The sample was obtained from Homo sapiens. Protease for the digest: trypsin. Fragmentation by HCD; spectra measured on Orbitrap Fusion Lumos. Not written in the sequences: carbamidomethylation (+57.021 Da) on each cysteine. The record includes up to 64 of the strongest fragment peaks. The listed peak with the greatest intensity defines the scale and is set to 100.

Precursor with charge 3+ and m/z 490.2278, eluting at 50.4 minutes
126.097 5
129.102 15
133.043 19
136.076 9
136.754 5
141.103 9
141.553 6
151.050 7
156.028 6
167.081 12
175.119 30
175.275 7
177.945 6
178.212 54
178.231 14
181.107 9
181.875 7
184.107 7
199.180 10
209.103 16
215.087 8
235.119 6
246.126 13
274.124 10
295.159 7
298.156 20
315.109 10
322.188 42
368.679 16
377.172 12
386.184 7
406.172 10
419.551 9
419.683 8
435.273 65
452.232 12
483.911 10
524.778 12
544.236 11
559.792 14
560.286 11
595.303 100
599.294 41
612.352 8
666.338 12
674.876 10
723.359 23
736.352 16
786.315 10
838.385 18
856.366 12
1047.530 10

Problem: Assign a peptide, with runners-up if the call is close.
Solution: QMK[+114.0429]EDGACLFR - 0.99

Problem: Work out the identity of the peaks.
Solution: 133.04 (C(cam) immonium) | 175.12 (y1) | 246.13 (int. CL-CO) | 274.12 (int. CL) | 298.16 (y4++) | 322.19 (y2) | 435.27 (y3) | 544.24 (int. K[+114.0429]EDG) | 595.30 (y4) | 666.34 (y5) | 723.36 (y6) | 786.32 (b6-NH3) | 838.39 (y7) | 856.37 (b7-H2O)